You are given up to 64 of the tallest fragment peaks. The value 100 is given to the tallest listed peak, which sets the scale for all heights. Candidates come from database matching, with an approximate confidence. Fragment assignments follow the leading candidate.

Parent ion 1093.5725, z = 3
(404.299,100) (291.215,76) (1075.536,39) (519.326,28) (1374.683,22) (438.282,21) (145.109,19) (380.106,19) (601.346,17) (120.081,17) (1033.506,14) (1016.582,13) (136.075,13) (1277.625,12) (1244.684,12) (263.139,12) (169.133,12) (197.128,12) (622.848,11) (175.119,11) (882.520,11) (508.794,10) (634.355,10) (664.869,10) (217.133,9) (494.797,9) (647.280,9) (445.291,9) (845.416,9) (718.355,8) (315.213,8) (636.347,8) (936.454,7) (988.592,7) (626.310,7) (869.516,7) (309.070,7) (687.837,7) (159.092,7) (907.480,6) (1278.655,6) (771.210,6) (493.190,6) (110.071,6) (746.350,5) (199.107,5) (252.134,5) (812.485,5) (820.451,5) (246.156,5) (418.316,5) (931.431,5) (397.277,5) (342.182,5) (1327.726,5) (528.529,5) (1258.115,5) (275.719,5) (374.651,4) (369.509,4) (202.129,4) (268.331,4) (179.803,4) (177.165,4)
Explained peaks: 175.119 = y1, 636.347 = y5, 936.454 = y8, 1033.506 = y9, 1277.625 = y11, 1374.683 = y12, 687.837 = y12^2, 1075.536 = y19^2, 812.485 = b4, 869.516 = b5, 1016.582 = b6, 508.794 = b6^2, 1244.684 = b8, 622.848 = b8^2, 1327.726 = b9-18, 664.869 = b9-17^2, 988.592 = a6, 342.182 = internal-PPF, 120.081 = Imm-F, 136.075 = Imm-Y, 145.109 = intact tag
Leading candidate: [+144.1021]-K[+144.1021]FFTGFLDTPVISYPPFPGNEANYLR (90%)
Modified residues: an iTRAQ 4-plex tag on the N-terminus and an iTRAQ 4-plex tag on K1 | Elemental formula: C152[13C]6H228N34[15N]2O40 | Theoretical neutral mass: 3277.7056 Da | Explained intensity: 33% | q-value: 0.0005 | Protein's organism: Mus musculus | Observed mass: 3277.696 Da

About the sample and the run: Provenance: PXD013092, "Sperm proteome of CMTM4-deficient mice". Sample source (organism): Mus musculus. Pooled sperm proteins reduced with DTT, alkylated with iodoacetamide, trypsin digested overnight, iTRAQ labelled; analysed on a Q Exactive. Sample conditions: material: sperm; itraq mix: Cmtm4 knockout and wild type. Enzyme: trypsin. The instrument in this experiment was Q Exactive.